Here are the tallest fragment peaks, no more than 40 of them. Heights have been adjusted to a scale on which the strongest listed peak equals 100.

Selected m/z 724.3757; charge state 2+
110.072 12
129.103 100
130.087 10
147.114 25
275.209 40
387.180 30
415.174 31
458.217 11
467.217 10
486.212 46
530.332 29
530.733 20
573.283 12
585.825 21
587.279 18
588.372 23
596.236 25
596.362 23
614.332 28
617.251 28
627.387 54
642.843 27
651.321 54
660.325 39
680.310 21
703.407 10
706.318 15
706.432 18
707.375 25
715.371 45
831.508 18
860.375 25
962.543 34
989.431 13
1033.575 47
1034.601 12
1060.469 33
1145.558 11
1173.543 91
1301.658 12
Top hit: YGGHAMKDEALKK
Reliability: 0.99
Modified residues: none; Formula: C63H102N18O19S; Error: +5.5 ppm; Intensity explained: 74%; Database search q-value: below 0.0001; Protein match: Acetylglutamate kinase (argB, Q72C18); Protein positions: 33-45; Precursor neutral mass: 1446.737 Da; Order not fixed by the main ion series: none
Ions assigned: 110.072 imm. H, 129.103 y1-H2O, 130.087 y1-NH3, 147.114 y1, 275.209 y2, 387.180 a4, 415.174 b4, 458.217 a5, 486.212 b5, 530.733 b10(2+), 585.825 y10(2+), 587.279 b11(2+), 588.372 y5, 614.332 y11(2+), 617.251 b6, 642.843 y12(2+), 651.321 b12(2+), 703.407 y6, 715.371 precursor-H2O(2+), 831.508 y7, 860.375 b8, 962.543 y8, 989.431 b9, 1033.575 y9, 1060.469 b10, 1173.543 b11, 1301.658 b12

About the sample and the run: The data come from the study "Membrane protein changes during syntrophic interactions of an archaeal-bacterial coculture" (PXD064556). Organisms in this study: Nitratidesulfovibrio vulgaris str. Hildenborough and Methanococcus maripaludis S2. Sample details: material: whole cells; medium: CCMA medium, anaerobic, 37 °C; time: stationary phase. The protease here was trypsin. Spectra were recorded on Orbitrap Exploris 480 using HCD fragmentation.